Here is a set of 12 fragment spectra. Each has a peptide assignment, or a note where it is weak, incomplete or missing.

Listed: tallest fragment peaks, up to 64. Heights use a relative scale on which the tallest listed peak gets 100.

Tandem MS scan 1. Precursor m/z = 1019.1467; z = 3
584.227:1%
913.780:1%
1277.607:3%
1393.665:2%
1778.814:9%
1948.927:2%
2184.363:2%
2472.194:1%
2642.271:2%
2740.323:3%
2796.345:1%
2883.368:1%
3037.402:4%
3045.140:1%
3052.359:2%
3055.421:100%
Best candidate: GDPGEAGPQGDQGREGPVGIPGDSGEAGPIGPK - 0.60; or anything else - 0.40
Marked peaks: 2472.194: y26, 1393.665: y30^2, 2883.368: y31, 584.227: b7, 3055.421: precursor

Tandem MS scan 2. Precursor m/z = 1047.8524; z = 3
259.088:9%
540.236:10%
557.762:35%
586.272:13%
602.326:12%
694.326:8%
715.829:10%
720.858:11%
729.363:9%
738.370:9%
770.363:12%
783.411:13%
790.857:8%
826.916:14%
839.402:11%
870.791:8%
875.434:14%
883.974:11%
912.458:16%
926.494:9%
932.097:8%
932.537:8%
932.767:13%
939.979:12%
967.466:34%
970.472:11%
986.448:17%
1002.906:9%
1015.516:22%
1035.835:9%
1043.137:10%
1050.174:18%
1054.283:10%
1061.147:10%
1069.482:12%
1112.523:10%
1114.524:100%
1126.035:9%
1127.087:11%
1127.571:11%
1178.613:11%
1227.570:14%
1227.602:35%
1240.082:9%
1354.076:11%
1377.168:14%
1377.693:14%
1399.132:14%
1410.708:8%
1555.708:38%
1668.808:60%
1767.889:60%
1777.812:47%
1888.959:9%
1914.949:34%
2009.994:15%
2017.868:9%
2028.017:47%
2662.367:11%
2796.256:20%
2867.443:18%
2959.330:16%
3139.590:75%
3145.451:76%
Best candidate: FTTFSKAQGLTEEDIVFLPQPDKC[Carbamidomethyl]IQE - 0.90
Theoretical neutral mass: 3140.5376 Da | Bond coverage: 9 of 26 | Residues whose order the peaks leave open: F1-A7, Q8-E13, P19-Q20, P21-C24, I25-E27
Marked peaks: 1114.524: y9, 557.762: y9^2, 1227.602: y10, 783.411: b7, 720.858: b13^2, 1555.708: b14, 1668.808: b15, 1767.889: b16, 1914.949: b17, 2028.017: b18, 1127.087: b20^2, 1377.168: b24^2, 259.088: y2-NH3, 875.434: b16-H2O^2, 2009.994: b18-H2O

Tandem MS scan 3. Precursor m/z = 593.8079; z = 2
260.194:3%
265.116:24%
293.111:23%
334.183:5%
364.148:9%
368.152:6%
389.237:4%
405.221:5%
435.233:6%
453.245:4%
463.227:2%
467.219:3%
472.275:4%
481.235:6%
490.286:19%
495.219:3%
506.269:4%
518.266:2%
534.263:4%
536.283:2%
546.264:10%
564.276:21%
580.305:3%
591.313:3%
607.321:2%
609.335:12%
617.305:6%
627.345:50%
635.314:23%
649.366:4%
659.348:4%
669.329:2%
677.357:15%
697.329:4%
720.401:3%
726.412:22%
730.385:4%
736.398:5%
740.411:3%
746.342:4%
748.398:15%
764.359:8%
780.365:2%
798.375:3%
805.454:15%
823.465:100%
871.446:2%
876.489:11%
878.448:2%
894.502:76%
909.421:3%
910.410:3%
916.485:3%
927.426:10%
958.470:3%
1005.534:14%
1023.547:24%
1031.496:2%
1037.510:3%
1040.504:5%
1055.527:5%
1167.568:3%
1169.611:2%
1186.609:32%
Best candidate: YEAPVHTEIK - 0.99
Theoretical neutral mass: 1185.6030 Da | Bond coverage: 9 of 9 | Residues whose order the peaks leave open: none
Marked peaks: 260.194: y2, 389.237: y3, 490.286: y4, 627.345: y5, 726.412: y6, 823.465: y7, 894.502: y8, 1023.547: y9, 293.111: b2, 364.148: b3, 697.329: b6, 798.375: b7, 927.426: b8, 1040.504: b9, 472.275: y4-H2O, 609.335: y5-H2O, 805.454: y7-H2O, 876.489: y8-H2O, 1005.534: y9-H2O, 780.365: b7-H2O, 265.116: a2, 669.329: a6, 1186.609: precursor, 368.152: int(HTE), 405.221: int(APVH), 435.233: int(PVHT), 564.276: int(PVHTE), 677.357: int(PVHTEI)

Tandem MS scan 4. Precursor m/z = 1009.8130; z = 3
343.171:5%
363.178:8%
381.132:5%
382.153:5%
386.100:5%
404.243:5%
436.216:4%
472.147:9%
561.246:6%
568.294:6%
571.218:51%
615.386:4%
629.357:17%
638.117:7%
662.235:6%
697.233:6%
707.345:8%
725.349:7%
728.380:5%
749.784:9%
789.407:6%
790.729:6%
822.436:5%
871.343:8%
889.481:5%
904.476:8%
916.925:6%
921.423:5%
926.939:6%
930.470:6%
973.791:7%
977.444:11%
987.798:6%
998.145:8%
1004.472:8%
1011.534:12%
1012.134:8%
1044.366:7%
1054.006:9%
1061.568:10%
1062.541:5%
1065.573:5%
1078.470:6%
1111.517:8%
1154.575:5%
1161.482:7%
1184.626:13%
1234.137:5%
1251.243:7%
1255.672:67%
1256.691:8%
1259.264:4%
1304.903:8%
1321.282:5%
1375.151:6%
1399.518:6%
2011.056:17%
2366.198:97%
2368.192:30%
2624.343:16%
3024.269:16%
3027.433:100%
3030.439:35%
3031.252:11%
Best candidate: [Acetyl]-AEC[Carbamidomethyl]C[Carbamidomethyl]VPVC[Carbamidomethyl]PRPMC[Carbamidomethyl]IPPPYADLGKAAR - 0.60; or anything else - 0.40
Marked peaks: 615.386: y6, 1061.568: y10, 1255.672: y12, 2366.198: y21, 662.235: b5

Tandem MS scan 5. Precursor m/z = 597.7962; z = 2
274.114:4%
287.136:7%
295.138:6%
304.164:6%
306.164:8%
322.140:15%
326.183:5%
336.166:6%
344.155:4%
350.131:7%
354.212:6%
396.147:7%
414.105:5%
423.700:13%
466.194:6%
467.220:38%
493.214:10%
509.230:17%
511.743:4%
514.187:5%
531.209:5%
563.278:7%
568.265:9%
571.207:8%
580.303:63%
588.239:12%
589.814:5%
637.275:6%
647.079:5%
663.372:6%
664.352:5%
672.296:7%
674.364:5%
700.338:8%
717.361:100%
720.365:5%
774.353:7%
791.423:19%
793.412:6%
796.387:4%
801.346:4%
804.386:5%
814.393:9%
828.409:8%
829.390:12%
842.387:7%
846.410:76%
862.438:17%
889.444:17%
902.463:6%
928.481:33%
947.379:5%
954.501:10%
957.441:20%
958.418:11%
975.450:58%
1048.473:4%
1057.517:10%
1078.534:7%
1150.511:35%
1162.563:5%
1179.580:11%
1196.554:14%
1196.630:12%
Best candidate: HEHQLMLMR - 0.90
Theoretical neutral mass: 1193.5798 Da | Bond coverage: 5 of 8 | Residues whose order the peaks leave open: L5-L7, M8-R9
Marked peaks: 306.164: y2, 663.372: y5, 791.423: y6, 928.481: y7, 1057.517: y8, 889.444: b7

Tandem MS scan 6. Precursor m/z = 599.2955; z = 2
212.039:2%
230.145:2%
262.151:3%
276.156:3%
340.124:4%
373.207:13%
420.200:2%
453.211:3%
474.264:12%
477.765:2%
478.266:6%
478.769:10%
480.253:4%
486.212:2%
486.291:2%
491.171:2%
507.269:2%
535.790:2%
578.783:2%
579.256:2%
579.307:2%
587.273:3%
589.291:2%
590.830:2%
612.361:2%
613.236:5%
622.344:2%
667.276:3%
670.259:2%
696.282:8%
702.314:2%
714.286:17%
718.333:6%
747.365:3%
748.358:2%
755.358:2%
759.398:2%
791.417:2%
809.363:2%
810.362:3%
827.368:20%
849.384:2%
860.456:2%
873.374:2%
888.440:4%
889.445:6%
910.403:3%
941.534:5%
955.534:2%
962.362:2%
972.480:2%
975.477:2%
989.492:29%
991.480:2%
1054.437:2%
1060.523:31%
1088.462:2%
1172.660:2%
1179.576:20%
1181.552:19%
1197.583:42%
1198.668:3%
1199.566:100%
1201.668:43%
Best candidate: HATGIEDGELR - 0.99
Theoretical neutral mass: 1196.5786 Da | Bond coverage: 6 of 10 | Residues whose order the peaks leave open: G4-I5, G8-R11
Marked peaks: 474.264: y4, 589.291: y5, 718.333: y6, 888.440: y8, 989.492: y9, 1060.523: y10, 480.253: b5, 1197.583: precursor

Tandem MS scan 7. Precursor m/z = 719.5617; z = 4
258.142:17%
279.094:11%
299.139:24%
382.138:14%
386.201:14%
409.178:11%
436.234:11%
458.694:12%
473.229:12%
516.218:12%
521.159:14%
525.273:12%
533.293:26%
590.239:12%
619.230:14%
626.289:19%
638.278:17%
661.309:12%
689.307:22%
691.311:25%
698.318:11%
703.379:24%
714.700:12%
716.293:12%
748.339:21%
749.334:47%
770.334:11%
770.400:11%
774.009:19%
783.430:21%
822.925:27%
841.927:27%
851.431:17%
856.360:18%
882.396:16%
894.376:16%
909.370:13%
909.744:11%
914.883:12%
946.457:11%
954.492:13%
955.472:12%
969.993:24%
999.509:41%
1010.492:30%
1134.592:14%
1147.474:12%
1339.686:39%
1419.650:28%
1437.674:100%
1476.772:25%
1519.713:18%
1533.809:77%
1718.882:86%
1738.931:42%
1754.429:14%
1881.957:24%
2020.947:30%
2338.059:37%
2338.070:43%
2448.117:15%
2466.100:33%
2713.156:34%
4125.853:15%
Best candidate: YDMEMGEKQDEYEDLESIHKEEK - 0.90
Theoretical neutral mass: 2874.2212 Da | Bond coverage: 8 of 22 | Residues whose order the peaks leave open: Y1-D2, E4-E7, K8-Q9, D10-E11, Y12-L15, E16-S17, I18-H19, K20-K23
Marked peaks: 533.293: y4, 783.430: y6, 999.509: y8, 1519.713: y12, 882.396: y14^2, 1010.492: y16^2, 2466.100: y20, 279.094: b2, 258.142: y2-H2O, 2448.117: y20-H2O, 382.138: a3

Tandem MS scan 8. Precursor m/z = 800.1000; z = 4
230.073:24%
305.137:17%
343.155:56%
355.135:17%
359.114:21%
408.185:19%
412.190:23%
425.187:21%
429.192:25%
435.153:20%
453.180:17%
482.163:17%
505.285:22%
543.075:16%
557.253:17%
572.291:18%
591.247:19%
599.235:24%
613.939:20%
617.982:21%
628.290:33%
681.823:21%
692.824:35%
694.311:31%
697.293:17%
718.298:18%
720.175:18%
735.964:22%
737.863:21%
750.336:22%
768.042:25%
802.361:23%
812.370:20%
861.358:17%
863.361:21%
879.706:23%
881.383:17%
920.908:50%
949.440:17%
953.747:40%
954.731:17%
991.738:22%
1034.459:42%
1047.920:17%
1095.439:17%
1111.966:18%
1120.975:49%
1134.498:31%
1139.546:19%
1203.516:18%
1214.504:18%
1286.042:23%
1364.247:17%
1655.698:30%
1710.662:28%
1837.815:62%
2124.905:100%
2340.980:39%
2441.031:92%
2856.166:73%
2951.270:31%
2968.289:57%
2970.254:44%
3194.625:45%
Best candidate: VEIGGDGQTTDGTEPSHMHYELDENYFR - 0.60; or anything else - 0.40
Marked peaks: 1837.815: y14, 1034.459: y16^2, 2124.905: y17, 2340.980: y19, 2856.166: y25, 628.290: b7, 1111.966: y18-NH3^2, 2951.270: y26-H2O, 1214.504: b13-NH3

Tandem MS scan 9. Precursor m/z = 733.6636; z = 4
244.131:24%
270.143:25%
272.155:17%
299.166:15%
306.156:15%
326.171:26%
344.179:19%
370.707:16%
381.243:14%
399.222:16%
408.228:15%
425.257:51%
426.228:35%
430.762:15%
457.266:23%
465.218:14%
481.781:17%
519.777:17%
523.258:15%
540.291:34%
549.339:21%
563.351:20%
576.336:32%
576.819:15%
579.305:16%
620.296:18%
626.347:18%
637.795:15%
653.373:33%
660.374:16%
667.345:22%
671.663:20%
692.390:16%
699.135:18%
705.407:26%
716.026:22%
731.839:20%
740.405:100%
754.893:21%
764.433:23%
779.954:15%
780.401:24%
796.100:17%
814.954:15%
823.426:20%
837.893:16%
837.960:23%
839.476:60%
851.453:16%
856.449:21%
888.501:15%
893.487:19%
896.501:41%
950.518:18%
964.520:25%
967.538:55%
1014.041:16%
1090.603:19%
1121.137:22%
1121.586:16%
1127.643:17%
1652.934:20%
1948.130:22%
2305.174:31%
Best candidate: LKSTVYPVLASVHSLGQALQVSIDHLR - 0.90
Theoretical neutral mass: 2930.6342 Da | Bond coverage: 9 of 26 | Residues whose order the peaks leave open: L1-Y6, P7-G16, A18-L19, H25-R27
Marked peaks: 425.257: y3, 540.291: y4, 653.373: y5, 740.405: y6, 370.707: y6^2, 839.476: y7, 967.538: y8, 576.336: y10^2, 692.390: b6, 1652.934: b16, 523.258: y4-NH3, 950.518: y8-NH3, 1014.041: y19-NH3^2

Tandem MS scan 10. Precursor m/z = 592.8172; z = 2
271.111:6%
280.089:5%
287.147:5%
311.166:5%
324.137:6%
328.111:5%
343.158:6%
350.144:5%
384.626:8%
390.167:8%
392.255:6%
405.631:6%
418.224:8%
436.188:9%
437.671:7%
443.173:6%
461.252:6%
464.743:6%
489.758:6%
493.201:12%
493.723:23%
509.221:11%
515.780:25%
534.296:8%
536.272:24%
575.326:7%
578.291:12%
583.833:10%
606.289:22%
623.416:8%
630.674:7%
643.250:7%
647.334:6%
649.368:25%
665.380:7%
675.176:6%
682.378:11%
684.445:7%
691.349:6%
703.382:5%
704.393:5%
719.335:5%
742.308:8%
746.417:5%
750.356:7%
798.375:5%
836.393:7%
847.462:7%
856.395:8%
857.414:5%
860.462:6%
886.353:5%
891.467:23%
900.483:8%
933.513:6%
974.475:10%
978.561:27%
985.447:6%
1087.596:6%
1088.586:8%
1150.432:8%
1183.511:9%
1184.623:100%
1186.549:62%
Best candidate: SHIPTLPYEK - 0.90
Theoretical neutral mass: 1183.6237 Da | Bond coverage: 4 of 9 | Residues whose order the peaks leave open: S1-I3, P4-T5, Y8-K10
Marked peaks: 847.462: y7, 536.272: b5, 649.368: b6, 746.417: b7, 891.467: b8-H2O, 1184.623: precursor

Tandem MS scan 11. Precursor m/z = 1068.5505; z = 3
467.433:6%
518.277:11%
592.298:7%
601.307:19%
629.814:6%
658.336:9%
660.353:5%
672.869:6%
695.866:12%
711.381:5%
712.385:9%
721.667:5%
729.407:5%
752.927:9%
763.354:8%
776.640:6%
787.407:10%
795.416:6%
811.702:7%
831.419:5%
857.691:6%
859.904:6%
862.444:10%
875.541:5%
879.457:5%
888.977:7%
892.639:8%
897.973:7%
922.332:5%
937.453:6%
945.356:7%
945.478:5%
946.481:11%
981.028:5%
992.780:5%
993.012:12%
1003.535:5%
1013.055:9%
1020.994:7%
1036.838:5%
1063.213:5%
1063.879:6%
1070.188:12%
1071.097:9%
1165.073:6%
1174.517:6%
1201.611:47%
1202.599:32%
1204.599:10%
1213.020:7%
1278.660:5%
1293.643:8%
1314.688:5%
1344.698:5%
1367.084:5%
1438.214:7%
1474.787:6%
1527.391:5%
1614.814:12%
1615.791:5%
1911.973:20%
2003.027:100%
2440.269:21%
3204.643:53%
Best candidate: DILSSNNQHGILPLSWNIPELVNMGQWK - 0.90
Theoretical neutral mass: 3202.6234 Da | Bond coverage: 8 of 27 | Residues whose order the peaks leave open: D1-S5, N6-I11, P13-S15, W16-N17, P19-V22, N23-M24, G25-K28
Marked peaks: 518.277: y4, 763.354: y6, 1201.611: y10, 601.307: y10^2, 1314.688: y11, 1614.814: y13, 1911.973: y16, 1013.055: y17^2, 1344.698: y23^2, 795.416: b15^2, 945.478: b17^2, 2003.027: b18, 592.298: y10-H2O^2, 1278.660: y22-H2O^2, 879.457: b16-H2O^2, 993.012: b18-H2O^2, 711.381: int(PLSWNI)

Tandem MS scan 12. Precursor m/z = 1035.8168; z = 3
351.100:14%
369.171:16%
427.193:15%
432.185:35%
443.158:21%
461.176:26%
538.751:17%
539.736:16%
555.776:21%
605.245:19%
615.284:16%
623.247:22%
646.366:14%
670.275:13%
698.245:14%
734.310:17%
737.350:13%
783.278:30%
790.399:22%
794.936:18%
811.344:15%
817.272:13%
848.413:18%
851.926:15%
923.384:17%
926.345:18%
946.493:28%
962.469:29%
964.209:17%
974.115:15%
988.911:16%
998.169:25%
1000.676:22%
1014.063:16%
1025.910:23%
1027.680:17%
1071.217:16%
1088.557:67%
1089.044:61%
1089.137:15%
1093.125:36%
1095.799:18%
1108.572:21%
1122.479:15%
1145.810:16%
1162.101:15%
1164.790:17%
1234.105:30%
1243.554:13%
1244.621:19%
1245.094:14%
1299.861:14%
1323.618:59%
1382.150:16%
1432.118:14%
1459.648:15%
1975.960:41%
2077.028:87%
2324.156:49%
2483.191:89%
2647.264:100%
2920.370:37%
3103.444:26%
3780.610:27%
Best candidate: GEC[Carbamidomethyl]LYC[Carbamidomethyl]FVTLC[Carbamidomethyl]DGHTFSPTLTEELKK - 0.90
Theoretical neutral mass: 3104.4293 Da | Bond coverage: 9 of 25 | Residues whose order the peaks leave open: G1-L4, D12-T21, E22-K26
Marked peaks: 646.366: y5, 851.926: y15^2, 1975.960: y17, 2077.028: y18, 1088.557: y19^2, 1162.101: y20^2, 2483.191: y21, 1323.618: y22^2, 623.247: b5, 783.278: b6, 1243.554: b10, 605.245: b5-H2O

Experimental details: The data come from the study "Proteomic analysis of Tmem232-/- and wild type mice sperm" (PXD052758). Organism(s): Mus musculus. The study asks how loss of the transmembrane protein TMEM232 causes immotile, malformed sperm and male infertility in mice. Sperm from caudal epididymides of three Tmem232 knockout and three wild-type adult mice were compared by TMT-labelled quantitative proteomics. Protein cleavage by trypsin. The peptides were measured on timsTOF Pro. The peak lists were processed by MaxQuant, which moves fragments of known charge to their 1+ m/z.